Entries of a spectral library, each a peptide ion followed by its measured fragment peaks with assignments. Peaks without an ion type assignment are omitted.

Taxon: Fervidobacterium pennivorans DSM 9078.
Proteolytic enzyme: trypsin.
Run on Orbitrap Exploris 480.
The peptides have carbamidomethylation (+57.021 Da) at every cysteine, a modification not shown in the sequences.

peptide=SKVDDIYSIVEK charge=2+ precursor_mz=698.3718
129.102	100	y_1-18
130.086	7	y_1-17
136.075	9	Y immonium
147.113	13	y_1
198.123	7	b_2-18
199.107	4	b_2-17
201.123	2	int. SI
213.159	2	int. IV
216.134	36	b_2
229.118	2	int. DI
258.144	10	y_2-18
276.155	10	y_2
297.192	8	b_3-18
315.202	15	b_3
330.128	3	int. VDD
344.145	3	int. DDI
375.223	11	y_3
430.229	5	b_4
443.212	2	int. VDDI
488.309	4	y_4
507.208	3	int. DDIY
545.255	4	b_5
575.341	8	y_5
654.854	3	y_11(2+)
658.341	3	b_6
738.400	11	y_6
821.399	2	b_7
851.487	7	y_7
890.423	3	b_8-18
908.433	4	b_8
966.514	8	y_8
1021.516	5	b_9
1081.539	25	y_9
1180.607	27	y_10
Chance of being right: 99%

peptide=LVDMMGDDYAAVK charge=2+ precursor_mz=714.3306
129.102	12	y_1-18
130.086	6	y_1-17
136.075	57	Y immonium
147.113	12	y_1
185.165	100	a_2
213.160	34	b_2
246.182	9	y_2
317.218	14	y_3
328.186	62	b_3
378.117	6	int. DMM
388.256	8	y_4
551.317	11	y_5
666.343	9	y_6
838.391	52	y_8
969.434	30	y_9
1215.502	46	y_11
1314.575	6	y_12
Chance of being right: 99%

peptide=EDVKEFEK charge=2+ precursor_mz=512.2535
120.081	7	F immonium
129.102	100	y_1-18
130.086	28	y_1-17
147.113	39	y_1
217.082	5	a_2
227.066	6	b_2-18
245.077	12	b_2
258.145	13	y_2-18
276.155	8	y_2
340.685	4	y_5(2+)
390.219	12	y_6(2+)
423.224	8	y_3
447.731	3	y_7(2+)
503.248	20	precursor-18(2+)
534.255	7	y_4-18
552.266	15	y_4
583.272	7	b_5-18
601.287	3	b_5
662.347	3	y_5-18
680.362	17	y_5
730.340	4	b_6-18
779.431	7	y_6
877.434	7	y_7-17
894.459	5	y_7
Chance of being right: 99%

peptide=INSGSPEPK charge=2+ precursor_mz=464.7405
129.102	18	y_1-18
130.086	3	y_1-17
147.113	11	y_1
174.087	4	int. NS-28
199.108	3	int. PE-28
200.140	12	a_2
202.083	7	int. NS
211.108	19	b_2-17
226.155	17	y_2-18
227.103	16	int. PE
228.134	26	b_2
244.166	100	y_2
314.134	3	int. SPE
315.168	3	b_3
324.156	2	int. PEP
342.170	3	y_7-18(2+)
346.134	5	int. NSGS
355.198	5	y_3-18
399.192	6	y_8-18(2+)
452.248	2	y_4-18
470.262	39	y_4
557.292	11	y_5
596.305	3	y_6-18
614.315	18	y_6
683.336	7	y_7-18
701.346	78	y_7
797.377	12	y_8-18
798.365	38	y_8-17
815.389	72	y_8
Chance of being right: 99%

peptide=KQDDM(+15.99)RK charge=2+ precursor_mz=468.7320
129.102	100	y_1-18
239.149	10	b_2-18
240.135	9	b_2-17
257.162	4	b_2
303.216	4	y_2
355.165	7	b_3-17
359.118	3	int. QDD
372.191	3	b_3
372.686	14	y_6-64(2+)
386.251	22	y_3-64
387.166	5	b_6-17(2+)
395.681	6	b_6(2+)
396.172	16	y_6-17(2+)
404.685	18	y_6(2+)
436.734	60	precursor-64(2+)
450.253	20	y_3
459.730	4	precursor-18(2+)
460.223	15	precursor-17(2+)
487.214	15	b_4
501.279	9	y_4-64
565.283	7	y_4
616.304	34	y_5-64
680.302	29	y_5
726.354	7	b_6-64
744.365	55	y_6-64
790.354	5	b_6
791.341	6	y_6-17
808.364	31	y_6
Chance of being right: 99%